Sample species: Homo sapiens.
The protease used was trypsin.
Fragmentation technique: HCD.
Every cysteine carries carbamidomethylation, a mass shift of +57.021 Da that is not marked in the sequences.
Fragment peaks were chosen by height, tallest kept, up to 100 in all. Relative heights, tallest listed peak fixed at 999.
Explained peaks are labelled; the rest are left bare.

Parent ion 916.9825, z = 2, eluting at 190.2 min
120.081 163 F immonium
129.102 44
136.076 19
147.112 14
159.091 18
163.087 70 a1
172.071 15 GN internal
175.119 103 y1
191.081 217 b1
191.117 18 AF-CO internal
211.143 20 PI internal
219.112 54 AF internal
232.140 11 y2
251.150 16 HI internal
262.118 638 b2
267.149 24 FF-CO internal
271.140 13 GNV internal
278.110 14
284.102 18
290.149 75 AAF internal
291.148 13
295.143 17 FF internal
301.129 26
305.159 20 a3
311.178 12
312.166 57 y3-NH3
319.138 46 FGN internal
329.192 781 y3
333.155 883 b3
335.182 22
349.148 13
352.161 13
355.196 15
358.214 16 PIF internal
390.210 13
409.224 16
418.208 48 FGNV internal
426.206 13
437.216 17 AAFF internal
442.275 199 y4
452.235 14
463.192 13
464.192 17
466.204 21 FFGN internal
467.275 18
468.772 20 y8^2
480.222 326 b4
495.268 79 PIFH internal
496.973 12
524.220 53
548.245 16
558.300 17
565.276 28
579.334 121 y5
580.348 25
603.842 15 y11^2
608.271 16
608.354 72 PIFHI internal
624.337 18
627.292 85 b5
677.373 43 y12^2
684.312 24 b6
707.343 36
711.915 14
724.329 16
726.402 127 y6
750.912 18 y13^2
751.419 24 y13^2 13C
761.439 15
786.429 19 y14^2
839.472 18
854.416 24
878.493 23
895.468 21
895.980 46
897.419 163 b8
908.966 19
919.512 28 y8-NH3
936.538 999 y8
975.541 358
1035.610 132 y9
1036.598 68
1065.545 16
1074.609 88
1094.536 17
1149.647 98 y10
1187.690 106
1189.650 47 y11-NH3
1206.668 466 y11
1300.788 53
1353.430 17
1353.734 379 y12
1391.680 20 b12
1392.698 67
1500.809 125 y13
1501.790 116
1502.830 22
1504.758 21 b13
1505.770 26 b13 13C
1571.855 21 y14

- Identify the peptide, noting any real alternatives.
  [Carbamyl]-FAAFFGNVPIFHIPGR (prob. 99%)

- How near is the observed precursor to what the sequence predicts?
  m/z (calc) = 916.9834; error = -1.0 ppm.

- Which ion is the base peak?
  It is y8 at m/z 936.538: the last 8 residues (PIFHIPGR), charge 1+.